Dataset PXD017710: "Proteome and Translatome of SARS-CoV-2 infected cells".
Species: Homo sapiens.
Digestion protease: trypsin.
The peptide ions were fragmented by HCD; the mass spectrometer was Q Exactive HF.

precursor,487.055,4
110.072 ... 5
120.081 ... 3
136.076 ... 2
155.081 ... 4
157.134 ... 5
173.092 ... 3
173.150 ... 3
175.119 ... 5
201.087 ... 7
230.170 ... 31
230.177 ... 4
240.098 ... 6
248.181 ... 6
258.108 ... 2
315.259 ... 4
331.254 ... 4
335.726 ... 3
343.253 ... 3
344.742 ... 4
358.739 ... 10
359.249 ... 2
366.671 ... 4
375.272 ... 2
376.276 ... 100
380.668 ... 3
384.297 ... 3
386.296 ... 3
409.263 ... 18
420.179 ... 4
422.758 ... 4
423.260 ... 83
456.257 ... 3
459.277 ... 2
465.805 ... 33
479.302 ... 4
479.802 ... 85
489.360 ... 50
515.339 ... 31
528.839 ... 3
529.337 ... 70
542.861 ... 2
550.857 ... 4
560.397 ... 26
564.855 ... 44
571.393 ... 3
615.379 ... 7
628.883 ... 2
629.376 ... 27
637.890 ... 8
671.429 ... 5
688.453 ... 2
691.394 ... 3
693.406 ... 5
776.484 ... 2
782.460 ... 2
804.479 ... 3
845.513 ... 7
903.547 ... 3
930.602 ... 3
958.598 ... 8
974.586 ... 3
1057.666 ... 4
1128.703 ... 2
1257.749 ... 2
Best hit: (+229.16)-K(+229.16)EELVAEQALK(+229.16) - low or (+229.16)-K(+229.16)EELVAEQAIK(+229.16) - low
These differ only by I and L, which have the same mass.
Neutral mass: 1944.191 Da
Fragment assignments, assuming the first: y_1 376.276; y_2 489.360; y_3 560.397; y_4 688.453; b_2++ 358.739; b_3 845.513; b_3++ 423.260; b_4 958.598; b_4++ 479.802; b_5 1057.666; b_5++ 529.337; b_6 1128.703; b_6++ 564.855; b_7 1257.749; b_7++ 629.376; b_8++ 693.406; y_1-NH3 359.249; y_4-NH3 671.429; a_4 930.602; internal-AE-CO 173.092; internal-AE 201.087; internal-EQ-H2O 240.098; internal-EQ 258.108; cleaved tag 230.170